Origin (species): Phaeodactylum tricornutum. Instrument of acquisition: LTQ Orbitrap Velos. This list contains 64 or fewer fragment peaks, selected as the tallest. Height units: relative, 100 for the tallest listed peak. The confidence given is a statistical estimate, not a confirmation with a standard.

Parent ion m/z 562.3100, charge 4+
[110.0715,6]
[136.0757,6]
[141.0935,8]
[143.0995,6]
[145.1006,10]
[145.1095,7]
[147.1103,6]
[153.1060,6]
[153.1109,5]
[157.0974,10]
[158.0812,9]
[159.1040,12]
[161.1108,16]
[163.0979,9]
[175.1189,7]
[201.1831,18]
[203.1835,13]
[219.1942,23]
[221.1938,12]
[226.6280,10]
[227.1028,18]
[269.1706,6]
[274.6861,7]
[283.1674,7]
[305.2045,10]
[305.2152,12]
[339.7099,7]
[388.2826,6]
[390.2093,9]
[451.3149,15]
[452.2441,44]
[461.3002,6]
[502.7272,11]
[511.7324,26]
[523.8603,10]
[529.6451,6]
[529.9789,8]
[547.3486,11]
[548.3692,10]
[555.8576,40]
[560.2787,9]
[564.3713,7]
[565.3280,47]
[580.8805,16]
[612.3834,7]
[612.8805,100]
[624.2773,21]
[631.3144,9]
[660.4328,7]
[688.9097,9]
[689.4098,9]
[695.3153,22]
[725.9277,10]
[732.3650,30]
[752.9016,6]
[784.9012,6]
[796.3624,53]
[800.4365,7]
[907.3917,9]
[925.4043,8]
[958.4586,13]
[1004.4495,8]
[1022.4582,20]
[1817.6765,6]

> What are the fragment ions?
175.12 = y1 +R | 390.21 = y3 +SQ | 624.28 = y5 +SM(+15.99) | 695.32 = y6 +A | 796.36 = y7 +T | 925.40 = y8 +E | 1022.46 = y9 +P | 511.73 = y9²⁺ | 784.90 = y11²⁺ +K(+304.21)N | 452.24 = b1 +(+304.21)-M(+15.99) | 565.33 = b2 +I | 555.86 = b4²⁺ +LK(+304.21) | 612.88 = b5²⁺ +N | 725.93 = b7²⁺ +PE | 560.28 = y5-CH4SO | 631.31 = y6-CH4SO | 732.37 = y7-CH4SO | 907.39 = y8-H2O | 958.46 = y9-CH4SO | 1004.45 = y9-H2O | 502.73 = y9-H2O²⁺ | 752.90 = y11-CH4SO²⁺ | 547.35 = b4-NH3²⁺ | 227.10 = int. PE | 660.43 = int. LK(+304.21)N | 305.22 = tag ion

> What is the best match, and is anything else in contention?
{"(+304.21)-M(+15.99)ILK(+304.21)NPETASM(+15.99)SQR": "confident"}

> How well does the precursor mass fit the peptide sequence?
Since the calculated m/z is 562.3078, the error works out to +4.0 ppm.

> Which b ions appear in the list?
b1, b2, b4, b5 and b7.

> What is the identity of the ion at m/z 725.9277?
m/z 725.9277 is due to b7²⁺, that is, the first 7 residues (MILKNPE), charge 2+.

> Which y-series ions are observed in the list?
y1, y3, y5, y6, y7, y8, y9 and y11.